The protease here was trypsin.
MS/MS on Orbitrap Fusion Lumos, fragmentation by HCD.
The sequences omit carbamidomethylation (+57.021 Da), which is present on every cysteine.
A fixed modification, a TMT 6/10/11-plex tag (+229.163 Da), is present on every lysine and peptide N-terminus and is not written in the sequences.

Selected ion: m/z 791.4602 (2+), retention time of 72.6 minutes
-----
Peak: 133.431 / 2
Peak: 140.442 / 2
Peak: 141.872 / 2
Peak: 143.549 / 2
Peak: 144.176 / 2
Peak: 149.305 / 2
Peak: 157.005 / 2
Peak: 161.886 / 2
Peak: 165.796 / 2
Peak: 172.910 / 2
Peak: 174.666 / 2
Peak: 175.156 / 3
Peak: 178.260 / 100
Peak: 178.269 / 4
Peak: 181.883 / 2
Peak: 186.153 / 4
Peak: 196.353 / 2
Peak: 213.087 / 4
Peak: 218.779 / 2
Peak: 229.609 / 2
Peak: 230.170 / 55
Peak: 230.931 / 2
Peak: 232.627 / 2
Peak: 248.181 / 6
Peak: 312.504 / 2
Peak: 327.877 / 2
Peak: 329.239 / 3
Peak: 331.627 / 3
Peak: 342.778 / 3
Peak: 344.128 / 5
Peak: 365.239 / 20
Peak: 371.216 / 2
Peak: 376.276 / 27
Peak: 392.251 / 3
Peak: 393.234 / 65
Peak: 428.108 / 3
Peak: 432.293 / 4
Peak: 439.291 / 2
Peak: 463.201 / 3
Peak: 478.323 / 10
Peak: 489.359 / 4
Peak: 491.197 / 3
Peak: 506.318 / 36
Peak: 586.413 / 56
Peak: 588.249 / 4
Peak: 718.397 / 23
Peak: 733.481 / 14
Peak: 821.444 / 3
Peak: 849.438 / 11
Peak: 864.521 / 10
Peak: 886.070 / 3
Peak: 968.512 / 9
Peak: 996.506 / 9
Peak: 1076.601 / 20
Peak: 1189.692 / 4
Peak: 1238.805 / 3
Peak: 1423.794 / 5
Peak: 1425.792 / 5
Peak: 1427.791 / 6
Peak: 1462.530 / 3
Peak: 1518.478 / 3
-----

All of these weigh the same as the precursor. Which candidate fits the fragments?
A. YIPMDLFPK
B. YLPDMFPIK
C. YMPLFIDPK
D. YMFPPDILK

B (YLPDMFPIK).

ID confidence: firm
What each peak is:
- 393.234: b1
- 586.413: y3
- 230.170: cleaved tag
- 506.318: b2
- 376.276: y1
- 718.397: b4
- 1076.601: y7
- 365.239: a1
- 733.481: y4
- 849.438: b5
- 864.521: y5
- 478.323: a2
- 996.506: b6
- 968.512: a6
- 344.128: internal PDM
- 1189.692: y8
- 213.087: internal PD
- 588.249: internal PDMFP
- 489.359: y2
- 491.197: internal PDMF
- 821.444: a5